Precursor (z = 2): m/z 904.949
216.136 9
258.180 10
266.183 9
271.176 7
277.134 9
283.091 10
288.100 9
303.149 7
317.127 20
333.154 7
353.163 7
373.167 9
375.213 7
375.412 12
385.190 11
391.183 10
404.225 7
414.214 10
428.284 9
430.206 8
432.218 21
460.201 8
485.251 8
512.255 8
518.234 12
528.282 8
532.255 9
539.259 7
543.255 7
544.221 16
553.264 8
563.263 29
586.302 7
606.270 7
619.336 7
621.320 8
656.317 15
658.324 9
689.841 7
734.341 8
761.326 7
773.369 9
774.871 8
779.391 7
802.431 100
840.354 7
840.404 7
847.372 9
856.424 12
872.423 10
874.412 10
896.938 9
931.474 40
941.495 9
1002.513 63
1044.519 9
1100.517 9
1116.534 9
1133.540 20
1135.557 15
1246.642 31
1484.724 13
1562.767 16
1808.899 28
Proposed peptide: VFQGMLMAEPSKVEDK
Confidence: 99%
PTMs: none | Share of listed intensity explained: 50% | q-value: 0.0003 | Protein match: Dynein axonemal heavy chain 1 (Dnah1, E9Q8T7) | Residues: 2431-2446 | Residues whose order the peaks leave open: V1-F2, Q3-G4, P10-V13, E14-K16
Peak annotations:
391.18: y3+ +EDK
802.43: y7+
931.47: y8+ +E
1002.51: y9+ +A
1133.54: y10+ +M
1246.64: y11+ +L
1562.77: y14+ +QGM
432.22: b4+
563.26: b5+ +M
373.17: y3-H2O+
1116.53: y10-NH3+
773.37: y14-NH3++
414.21: b4-H2O+
1808.90: precursor+
216.14: int SK
317.13: int QGM
333.15: int FQG

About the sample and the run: The sample was obtained from Mus musculus. The sample: material: sperm from caudal epididymis; time: 8 weeks old; multiplexed genotypes: Tmem232 knockout and wild type. enzyme=trypsin. The spectra were recorded on timsTOF Pro. The peak lists were processed by MaxQuant, which moves fragments of known charge to their 1+ m/z.